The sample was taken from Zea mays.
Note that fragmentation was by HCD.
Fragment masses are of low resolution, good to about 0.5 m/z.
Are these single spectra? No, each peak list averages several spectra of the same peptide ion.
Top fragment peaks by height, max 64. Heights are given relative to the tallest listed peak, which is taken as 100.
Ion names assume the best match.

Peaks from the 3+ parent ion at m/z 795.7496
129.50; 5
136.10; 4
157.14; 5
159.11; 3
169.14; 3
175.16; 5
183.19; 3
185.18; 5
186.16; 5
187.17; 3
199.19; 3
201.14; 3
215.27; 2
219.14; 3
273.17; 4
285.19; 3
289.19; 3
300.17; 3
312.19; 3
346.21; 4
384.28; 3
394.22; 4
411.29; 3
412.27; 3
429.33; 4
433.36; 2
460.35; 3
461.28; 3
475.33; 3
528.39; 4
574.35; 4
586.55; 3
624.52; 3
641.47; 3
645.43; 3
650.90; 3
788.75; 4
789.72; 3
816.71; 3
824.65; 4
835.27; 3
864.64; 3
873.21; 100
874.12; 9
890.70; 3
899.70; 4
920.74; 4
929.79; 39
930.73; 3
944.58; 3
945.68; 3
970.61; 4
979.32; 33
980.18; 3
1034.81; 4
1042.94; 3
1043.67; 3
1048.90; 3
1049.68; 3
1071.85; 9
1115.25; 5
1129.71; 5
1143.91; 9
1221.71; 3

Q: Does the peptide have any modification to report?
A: Negative.

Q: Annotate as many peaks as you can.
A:
* 175.16 = y1
* 586.55 = y12++
* 650.90 = y13++
* 824.65 = y16++
* 929.79 = y18++
* 979.32 = y19++
* 1071.85 = y21++
* 1115.25 = y22++
* 1143.91 = y23++
* 429.33 = b5
* 528.39 = b6
* 411.29 = b5-H2O
* 873.21 = y17++ or b18++

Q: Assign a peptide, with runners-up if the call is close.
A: VGSGQVIPAFEEAISGMAPGGVRR - 99%

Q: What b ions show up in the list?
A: b5 and b6.

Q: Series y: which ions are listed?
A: y1, y12, y13, y16, y18, y19, y21, y22 and y23.

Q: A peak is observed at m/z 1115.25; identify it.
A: m/z 1115.25 = y22++; the last 22 residues (SGQVIPAFEEAISGMAPGGVRR), charge 2+.